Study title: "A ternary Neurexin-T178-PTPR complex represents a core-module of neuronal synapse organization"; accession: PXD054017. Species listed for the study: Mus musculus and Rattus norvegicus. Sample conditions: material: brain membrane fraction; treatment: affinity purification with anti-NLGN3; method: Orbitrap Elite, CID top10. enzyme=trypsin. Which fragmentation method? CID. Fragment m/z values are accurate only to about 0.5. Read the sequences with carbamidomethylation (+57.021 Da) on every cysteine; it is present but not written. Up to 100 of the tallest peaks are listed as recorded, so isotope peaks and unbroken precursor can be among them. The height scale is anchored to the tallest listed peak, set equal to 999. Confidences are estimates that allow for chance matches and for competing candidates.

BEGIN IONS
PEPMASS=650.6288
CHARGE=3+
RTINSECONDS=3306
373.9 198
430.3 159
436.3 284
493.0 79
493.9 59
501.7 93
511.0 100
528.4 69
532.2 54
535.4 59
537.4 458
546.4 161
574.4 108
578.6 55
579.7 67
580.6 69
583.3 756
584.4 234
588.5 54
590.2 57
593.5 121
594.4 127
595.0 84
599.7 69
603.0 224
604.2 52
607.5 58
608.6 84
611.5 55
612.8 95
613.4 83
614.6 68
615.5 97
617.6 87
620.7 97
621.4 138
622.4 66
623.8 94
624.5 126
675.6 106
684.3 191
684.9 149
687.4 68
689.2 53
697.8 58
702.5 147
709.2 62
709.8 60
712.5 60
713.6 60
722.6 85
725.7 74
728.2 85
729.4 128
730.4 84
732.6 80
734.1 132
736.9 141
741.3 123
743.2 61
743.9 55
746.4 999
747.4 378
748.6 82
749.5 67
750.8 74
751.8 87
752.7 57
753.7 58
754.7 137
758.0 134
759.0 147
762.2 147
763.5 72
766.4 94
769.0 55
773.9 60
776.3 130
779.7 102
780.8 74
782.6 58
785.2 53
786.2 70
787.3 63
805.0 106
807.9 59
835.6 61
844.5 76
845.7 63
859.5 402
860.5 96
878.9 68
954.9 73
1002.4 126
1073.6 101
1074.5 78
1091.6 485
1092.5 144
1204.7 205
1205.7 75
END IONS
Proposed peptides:
#1 MNSLQTEDTAIYFCTR: 90%
PTMs: only the fixed ones; Chemical formula: C82H128N22O29S2; Theoretical neutral mass: 1948.8659 Da; Error: -0.7 ppm; Matched intensity: 47%; Bond coverage: 5 of 15; Residues the ladder does not order: M1-T9, C14-R16
Fragment annotation: 373.9 y5++, 430.3 y6++, 436.3 y3, 511.0 b9++, 537.4 b10-H2O++, 546.4 b10++ or a5, 583.3 y4, 584.4 y4 iso1, 603.0 b11++, 684.3 b12++, 729.4 y5-NH3, 746.4 y5, 747.4 y5 iso1, 758.0 b13++, 859.5 y6, 860.5 y6 iso1, 1073.6 b10-H2O, 1091.6 b10, 1092.5 b10 iso1, 1204.7 b11, 1205.7 b11 iso1